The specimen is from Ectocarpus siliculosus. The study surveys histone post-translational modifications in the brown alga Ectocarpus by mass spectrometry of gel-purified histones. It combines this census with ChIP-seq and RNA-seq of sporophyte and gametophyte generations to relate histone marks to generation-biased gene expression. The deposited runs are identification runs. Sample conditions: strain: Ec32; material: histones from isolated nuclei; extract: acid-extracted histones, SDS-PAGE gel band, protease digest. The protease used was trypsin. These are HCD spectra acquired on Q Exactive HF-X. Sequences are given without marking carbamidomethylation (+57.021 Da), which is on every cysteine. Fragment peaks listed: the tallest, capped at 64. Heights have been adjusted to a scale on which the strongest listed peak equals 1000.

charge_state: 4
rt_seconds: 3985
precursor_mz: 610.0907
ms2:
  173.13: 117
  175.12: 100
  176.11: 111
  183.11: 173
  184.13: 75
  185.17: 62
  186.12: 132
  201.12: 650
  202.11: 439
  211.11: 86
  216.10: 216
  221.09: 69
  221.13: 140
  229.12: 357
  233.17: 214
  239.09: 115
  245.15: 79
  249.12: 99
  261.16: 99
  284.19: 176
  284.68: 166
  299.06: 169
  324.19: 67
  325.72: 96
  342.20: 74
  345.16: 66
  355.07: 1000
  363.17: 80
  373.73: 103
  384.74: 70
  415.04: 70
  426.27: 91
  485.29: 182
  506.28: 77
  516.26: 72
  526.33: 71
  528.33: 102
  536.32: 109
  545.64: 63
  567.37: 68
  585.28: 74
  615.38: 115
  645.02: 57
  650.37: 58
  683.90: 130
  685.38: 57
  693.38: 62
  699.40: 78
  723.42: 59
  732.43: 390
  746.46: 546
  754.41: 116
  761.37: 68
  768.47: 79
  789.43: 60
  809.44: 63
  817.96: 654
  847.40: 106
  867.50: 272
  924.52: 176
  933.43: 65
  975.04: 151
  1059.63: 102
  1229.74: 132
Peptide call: EVIFTNVGNPHGLGQKPLTFLR
How sure: 99%
Modifications: none | Chemical formula: C112H177N31O30 | Precursor mass error: +2.4 ppm | Cleavages seen: 13 of 21
Peak identities: 175.12 = y1, 201.12 = a2, 211.11 = b2-H2O, 216.10 = internal TN, 221.13 = internal FT-CO, 229.12 = b2, 233.17 = internal IF-CO, 249.12 = internal FT, 261.16 = internal IF, 342.20 = b3, 345.16 = internal FTN-H2O, 363.17 = internal FTN, 373.73 = y6++, 536.32 = y4, 545.64 = y15+++, 615.38 = y11++, 650.37 = y18+++, 683.90 = y12++, 723.42 = y13-H2O++, 732.43 = y13++, 746.46 = y6, 809.44 = y15-NH3++, 817.96 = y15++, 867.50 = y16++, 924.52 = y17++, 975.04 = y18++, 1059.63 = y9, 1229.74 = y11